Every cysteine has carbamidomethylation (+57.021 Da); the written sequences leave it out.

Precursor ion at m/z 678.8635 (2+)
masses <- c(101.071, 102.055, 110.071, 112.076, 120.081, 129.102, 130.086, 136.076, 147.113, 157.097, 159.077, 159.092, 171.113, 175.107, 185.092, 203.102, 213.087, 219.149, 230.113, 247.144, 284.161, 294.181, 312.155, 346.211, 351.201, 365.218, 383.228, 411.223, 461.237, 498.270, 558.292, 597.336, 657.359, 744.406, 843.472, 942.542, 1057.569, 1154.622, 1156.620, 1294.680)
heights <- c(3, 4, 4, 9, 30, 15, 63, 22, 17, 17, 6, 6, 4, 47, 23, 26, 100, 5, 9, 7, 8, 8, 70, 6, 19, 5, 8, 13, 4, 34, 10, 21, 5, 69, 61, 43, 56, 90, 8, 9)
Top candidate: TTPDVVFVFGFK
Chance of being right: 99%
Other contenders: none found
Elemental formula: C67H97N13O17 | Mass error: -0.1 ppm | Intensity explained: 87% | Bond coverage: 10 of 11 | Species: Danio rerio
Interpreted peaks:
- immonium F, 120.081
- y1-H2O, 129.102
- y1-NH3, 130.086
- y1, 147.113
- a2, 175.107
- b2-H2O, 185.092
- b2, 203.102
- internal PD, 213.087
- internal VF-CO, 219.149
- internal VF, 247.144
- y2, 294.181
- internal PDV, 312.155
- internal VVF, 346.211
- y3, 351.201
- internal PDVV, 411.223
- internal DVVF, 461.237
- y4, 498.270
- internal PDVVF, 558.292
- y5, 597.336
- internal PDVVFV, 657.359
- y6, 744.406
- y7, 843.472
- y8, 942.542
- y9, 1057.569
- y10, 1154.622

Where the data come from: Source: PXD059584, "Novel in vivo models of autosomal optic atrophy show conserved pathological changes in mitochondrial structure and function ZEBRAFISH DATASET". Sample from Danio rerio. Conditions of this sample: material: larval heads. Enzyme used for proteolysis: trypsin. Measurements were performed with Q Exactive as the instrument. Note that fragments of known charge are reported as if singly charged.